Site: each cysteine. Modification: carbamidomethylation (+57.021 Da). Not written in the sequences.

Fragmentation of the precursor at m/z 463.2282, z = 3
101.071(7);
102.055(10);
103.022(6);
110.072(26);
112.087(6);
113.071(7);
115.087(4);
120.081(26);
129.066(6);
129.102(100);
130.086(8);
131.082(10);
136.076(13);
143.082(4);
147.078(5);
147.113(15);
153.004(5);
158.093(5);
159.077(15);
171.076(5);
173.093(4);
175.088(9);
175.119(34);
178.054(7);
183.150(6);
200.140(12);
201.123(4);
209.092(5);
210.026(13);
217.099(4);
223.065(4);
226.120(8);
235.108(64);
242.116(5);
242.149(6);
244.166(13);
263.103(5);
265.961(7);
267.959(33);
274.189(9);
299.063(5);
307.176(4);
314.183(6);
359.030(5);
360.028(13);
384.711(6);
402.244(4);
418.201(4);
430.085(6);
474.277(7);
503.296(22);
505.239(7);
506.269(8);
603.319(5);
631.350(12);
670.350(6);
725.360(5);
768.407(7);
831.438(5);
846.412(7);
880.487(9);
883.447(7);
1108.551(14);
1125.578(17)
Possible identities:
#1 DFNKDHQTQVR: 0.99
Formula: C58H90N20O20; Precursor error: -0.9 ppm; Matched intensity: 40%; Bond coverage: 9 of 10; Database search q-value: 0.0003; Taxon: Saccharomyces cerevisiae; Measured neutral mass: 1386.663 Da; Order not shown by the fragments: D1-F2
Ions assigned:
| m/z | ion |
|---|---|
| 175.119 | y(1) +R |
| 274.189 | y(2) +V |
| 402.244 | y(3) +Q |
| 503.296 | y(4) +T |
| 631.350 | y(5) +Q |
| 768.407 | y(6) +H |
| 384.711 | y(6)++ |
| 883.447 | y(7) +D |
| 506.269 | y(8)++ +K |
| 1125.578 | y(9) +N |
| 263.103 | b(2) +DF |
| 505.239 | b(4) +NK |
| 158.093 | y(1)-NH3 |
| 307.176 | y(5)-H2O++ |
| 1108.551 | y(9)-NH3 |
| 235.108 | a(2) |
| 101.071 | imm. Q |
| 110.072 | imm. H |
| 112.087 | imm. R-NH3 |
| 120.081 | imm. F |

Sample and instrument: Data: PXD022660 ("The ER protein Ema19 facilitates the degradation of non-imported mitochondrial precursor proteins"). Organisms in this study: Chlamydomonas reinhardtii and Saccharomyces cerevisiae. Sample conditions: material: cell lysate; medium: full medium with 2% glucose; extract: GFP-Trap co-immunoprecipitation, on-bead tryptic digest. The protease used was trypsin. Spectra were acquired on Q Exactive HF. Fragment m/z values are singly charged equivalents where a charge could be assigned, and as recorded otherwise.